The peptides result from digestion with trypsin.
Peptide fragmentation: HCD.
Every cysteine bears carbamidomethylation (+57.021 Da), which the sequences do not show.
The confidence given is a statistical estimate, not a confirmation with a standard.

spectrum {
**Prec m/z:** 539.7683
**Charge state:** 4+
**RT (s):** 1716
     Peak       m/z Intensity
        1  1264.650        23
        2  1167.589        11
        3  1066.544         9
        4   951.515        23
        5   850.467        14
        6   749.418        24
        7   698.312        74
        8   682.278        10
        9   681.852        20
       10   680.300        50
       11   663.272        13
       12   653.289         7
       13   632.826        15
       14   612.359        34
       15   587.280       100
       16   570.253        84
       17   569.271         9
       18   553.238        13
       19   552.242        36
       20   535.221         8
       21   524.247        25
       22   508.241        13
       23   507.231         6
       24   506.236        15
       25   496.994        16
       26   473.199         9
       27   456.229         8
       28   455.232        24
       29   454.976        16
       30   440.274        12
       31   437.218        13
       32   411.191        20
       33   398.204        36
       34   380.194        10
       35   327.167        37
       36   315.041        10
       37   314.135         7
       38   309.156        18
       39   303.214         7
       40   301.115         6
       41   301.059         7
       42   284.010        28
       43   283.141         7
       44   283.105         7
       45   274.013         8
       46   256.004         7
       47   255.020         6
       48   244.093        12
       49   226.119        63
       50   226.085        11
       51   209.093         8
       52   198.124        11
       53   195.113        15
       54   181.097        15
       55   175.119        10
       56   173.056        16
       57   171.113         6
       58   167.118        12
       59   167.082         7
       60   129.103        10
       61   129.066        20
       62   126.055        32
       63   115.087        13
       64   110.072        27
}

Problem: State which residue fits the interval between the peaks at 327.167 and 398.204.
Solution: With a residue mass of 71.037, alanine (A) matches the gap of 71.037.

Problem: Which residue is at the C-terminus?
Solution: Lysine, i.e. K.

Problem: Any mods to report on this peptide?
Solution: The answer is no.

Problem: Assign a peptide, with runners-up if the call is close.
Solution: PQTAGDQPPPTDTTHATHRK - 99%

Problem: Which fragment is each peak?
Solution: imm(H) = 110.072; internal AG = 129.066; y(1)-H2O = 129.103; internal PP-CO = 167.118; internal GD = 173.056; internal PP = 195.113; a(2) = 198.124; b(2)-NH3 = 209.093; b(2) = 226.119; internal DQ = 244.093; internal GDQ = 301.115; y(2) = 303.214; b(3)-H2O = 309.156; internal PTD = 314.135; b(3) = 327.167; b(4)-H2O = 380.194; b(4) = 398.204; internal PPTD = 411.191; b(5)-H2O = 437.218; y(3) = 440.274; internal PPPTD = 508.241; b(6)-H2O = 552.242; b(6) = 570.253; y(5) = 612.359; y(11)²⁺ = 632.826; internal PTDTTH = 653.289; b(7)-H2O = 680.300; b(7) = 698.312; y(6) = 749.418; y(7) = 850.467; y(8) = 951.515; y(9) = 1066.544; y(10) = 1167.589; y(11) = 1264.650

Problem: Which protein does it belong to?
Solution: DnaJ homolog subfamily B member 12 (DNAJB12, Q9NXW2), residues 54 to 73.

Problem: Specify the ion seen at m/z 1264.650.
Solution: m/z 1264.650 is assigned as y(11), that is, the last 11 residues (PTDTTHATHRK), charge 1+.

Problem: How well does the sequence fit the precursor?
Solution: The expected m/z is 539.7674, making the error +1.6 ppm.